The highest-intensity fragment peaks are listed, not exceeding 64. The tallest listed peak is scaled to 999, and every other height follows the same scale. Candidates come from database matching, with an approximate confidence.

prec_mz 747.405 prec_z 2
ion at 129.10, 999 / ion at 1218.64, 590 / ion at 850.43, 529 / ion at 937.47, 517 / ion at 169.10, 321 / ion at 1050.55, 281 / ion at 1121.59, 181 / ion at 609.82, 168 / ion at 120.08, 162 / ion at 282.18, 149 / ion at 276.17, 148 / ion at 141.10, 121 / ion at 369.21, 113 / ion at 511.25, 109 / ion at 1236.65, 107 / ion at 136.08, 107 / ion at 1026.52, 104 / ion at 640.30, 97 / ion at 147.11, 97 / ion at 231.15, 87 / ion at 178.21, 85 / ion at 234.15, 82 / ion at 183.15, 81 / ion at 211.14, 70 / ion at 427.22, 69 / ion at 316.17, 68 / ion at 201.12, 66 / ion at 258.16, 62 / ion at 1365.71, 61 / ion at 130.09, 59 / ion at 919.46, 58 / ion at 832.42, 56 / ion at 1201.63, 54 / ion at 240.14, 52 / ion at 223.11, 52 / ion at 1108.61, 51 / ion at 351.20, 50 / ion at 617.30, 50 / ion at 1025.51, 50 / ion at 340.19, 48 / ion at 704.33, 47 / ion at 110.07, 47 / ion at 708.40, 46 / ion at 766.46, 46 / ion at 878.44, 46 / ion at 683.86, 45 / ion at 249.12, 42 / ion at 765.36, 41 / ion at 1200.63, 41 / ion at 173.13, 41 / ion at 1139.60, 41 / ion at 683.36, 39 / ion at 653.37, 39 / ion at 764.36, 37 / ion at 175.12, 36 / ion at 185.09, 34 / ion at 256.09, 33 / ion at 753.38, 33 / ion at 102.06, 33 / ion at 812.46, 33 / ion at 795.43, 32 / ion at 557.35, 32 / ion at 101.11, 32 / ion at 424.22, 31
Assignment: no peptide assigned
Measured neutral mass: 1492.795 Da

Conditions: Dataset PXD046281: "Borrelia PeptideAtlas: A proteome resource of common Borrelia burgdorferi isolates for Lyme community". The specimen is from Borreliella burgdorferi. Conditions of this sample: run type: fraction series; strain: B31-5A4; extract: total proteome, high pH reversed-phase fractionation; fraction: fraction 1.